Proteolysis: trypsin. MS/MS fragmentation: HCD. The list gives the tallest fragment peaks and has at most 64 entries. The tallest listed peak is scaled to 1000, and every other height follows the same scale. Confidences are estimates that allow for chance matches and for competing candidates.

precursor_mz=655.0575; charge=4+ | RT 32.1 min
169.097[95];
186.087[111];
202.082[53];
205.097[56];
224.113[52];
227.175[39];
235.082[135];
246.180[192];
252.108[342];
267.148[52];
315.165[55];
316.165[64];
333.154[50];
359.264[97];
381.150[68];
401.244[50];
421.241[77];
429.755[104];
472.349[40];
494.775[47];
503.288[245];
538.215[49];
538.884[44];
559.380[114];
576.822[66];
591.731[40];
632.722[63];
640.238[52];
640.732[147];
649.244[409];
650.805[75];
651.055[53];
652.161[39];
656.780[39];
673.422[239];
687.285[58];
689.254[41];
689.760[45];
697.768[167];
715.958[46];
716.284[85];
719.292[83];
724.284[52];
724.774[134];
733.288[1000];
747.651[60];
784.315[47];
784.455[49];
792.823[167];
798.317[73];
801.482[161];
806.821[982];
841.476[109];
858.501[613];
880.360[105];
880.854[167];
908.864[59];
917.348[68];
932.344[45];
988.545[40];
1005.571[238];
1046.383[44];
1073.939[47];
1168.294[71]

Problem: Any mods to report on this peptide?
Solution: The answer is no.

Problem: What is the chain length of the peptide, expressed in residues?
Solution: 23 amino acid residues.

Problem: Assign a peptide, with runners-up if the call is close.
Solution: NHNSDGYEHQDPAFFGQNSLLVK
Estimated probability: 0.99
Alternatives: none in contention

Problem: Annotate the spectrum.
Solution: 733.29 -> b13++ | 806.82 -> b14++ | 858.50 -> y8 | 649.24 -> b11++ | 252.11 -> b2 | 503.29 -> y9++ | 673.42 -> y6 | 1005.57 -> y9 | 246.18 -> y2 | 697.77 -> b12++ | 880.85 -> b15++ 13C | 801.48 -> y7 | 640.73 -> b11-NH3++ | 235.08 -> b2-NH3 | 724.77 -> b13-NH3++ | 559.38 -> y5 | 186.09 -> internal-GQ | 841.48 -> y8-NH3 | 880.36 -> b15++ | 429.76 -> y8++ | 359.26 -> y3 | 169.10 -> internal-PA | 421.24 -> y8-NH3++ | 650.81 -> precursor-NH3++++ | 381.15 -> internal-HQD | 576.82 -> y10++ | 316.17 -> internal-PAF | 908.86 -> b16++ | 205.10 -> internal-FG | 315.17 -> internal-NSL | 202.08 -> internal-NS | 651.06 -> precursor-NH3++++ 13C | 640.24 -> b11-H2O++ | 224.11 -> a2 | 724.28 -> b13-H2O++ | 333.15 -> internal-FGQ | 401.24 -> y7++ | 784.46 -> y7-NH3 | 538.22 -> b14+++ | 494.78 -> y9-NH3++ | 715.96 -> b19+++ | 689.76 -> b12-NH3++ 13C | 689.25 -> b12-NH3++ | 472.35 -> y4 | 591.73 -> b10++ | 988.55 -> y9-NH3 | 227.18 -> internal-LL

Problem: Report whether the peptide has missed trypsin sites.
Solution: No missed cleavages.